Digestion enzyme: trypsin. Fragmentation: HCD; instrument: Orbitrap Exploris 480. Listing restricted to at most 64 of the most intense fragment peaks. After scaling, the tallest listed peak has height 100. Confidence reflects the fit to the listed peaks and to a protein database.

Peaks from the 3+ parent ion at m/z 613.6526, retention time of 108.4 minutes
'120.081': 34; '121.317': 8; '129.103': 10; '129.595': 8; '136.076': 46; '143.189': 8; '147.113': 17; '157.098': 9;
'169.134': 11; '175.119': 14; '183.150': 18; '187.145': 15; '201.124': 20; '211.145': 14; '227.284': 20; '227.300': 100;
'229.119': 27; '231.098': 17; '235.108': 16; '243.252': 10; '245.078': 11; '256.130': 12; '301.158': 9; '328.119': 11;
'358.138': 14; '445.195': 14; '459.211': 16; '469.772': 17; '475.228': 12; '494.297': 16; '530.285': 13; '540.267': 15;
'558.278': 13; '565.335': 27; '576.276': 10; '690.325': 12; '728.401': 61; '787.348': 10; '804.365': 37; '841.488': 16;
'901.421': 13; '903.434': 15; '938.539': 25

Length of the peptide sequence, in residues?
It has 16 residues.

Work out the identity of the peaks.
147.11 is y1, 494.30 is y4, 565.34 is y5, 728.40 is y6, 841.49 is y7, 938.54 is y8, 469.77 is y8^2, 229.12 is b2, 459.21 is b4, 558.28 is b5, 901.42 is b8, 129.10 is y1-H2O, 540.27 is b5-H2O, 201.12 is a2, 530.29 is a5, 183.15 is internal-PL-CO, 211.15 is internal-PL, 231.10 is internal-TE, 235.11 is internal-YA, 245.08 is internal-DE, 445.20 is internal-DTEV, 120.08 is imm F, 136.08 is imm Y

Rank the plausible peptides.
* LDTEVVDEPLYASFLK	0.99

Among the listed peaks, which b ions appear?
b2, b4, b5 and b8.

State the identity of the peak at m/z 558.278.
That's b5 at m/z 558.278, in other words the first 5 residues (LDTEV), charge 1+.